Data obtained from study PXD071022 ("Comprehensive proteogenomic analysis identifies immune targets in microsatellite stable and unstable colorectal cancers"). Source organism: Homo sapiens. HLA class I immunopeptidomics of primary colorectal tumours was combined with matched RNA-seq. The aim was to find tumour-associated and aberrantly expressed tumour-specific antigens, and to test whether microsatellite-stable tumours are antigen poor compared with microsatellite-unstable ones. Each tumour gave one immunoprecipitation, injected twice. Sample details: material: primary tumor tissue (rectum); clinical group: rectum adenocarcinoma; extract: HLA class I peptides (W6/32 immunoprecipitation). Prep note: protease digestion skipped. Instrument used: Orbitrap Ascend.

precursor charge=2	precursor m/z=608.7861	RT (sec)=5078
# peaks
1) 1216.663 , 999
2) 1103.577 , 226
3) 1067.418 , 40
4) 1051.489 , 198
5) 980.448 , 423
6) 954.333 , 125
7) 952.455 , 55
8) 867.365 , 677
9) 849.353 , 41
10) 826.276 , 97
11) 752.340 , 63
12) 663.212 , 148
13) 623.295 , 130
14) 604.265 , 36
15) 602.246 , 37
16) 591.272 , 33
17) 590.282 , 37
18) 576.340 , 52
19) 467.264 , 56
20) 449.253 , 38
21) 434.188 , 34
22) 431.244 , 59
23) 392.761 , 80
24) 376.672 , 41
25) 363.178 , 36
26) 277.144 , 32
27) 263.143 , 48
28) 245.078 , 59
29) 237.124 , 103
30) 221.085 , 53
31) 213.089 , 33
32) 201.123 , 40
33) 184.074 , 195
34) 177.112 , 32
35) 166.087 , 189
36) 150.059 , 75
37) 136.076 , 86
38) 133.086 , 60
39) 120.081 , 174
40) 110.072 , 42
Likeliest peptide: HAGPPYEDIAF [99%]
Modified residues: none | Monoisotopic mass: 1215.5560 Da | From protein: Splicing factor Cactin (CACTIN, Q8WUQ7)
Explained peaks: {"166.087": "y1 +F", "237.124": "y2 +A", "363.178": "b4", "623.295": "b6 +PY", "752.340": "b7 +E", "376.672": "b7++", "867.365": "b8 +D", "434.188": "b8++", "980.448": "b9 +I", "1051.489": "b10 +A", "849.353": "b8-H2O", "952.455": "a9", "245.078": "int ED", "602.246": "int PPYED", "110.072": "imm(H)", "120.081": "imm(F)", "136.076": "imm(Y)"}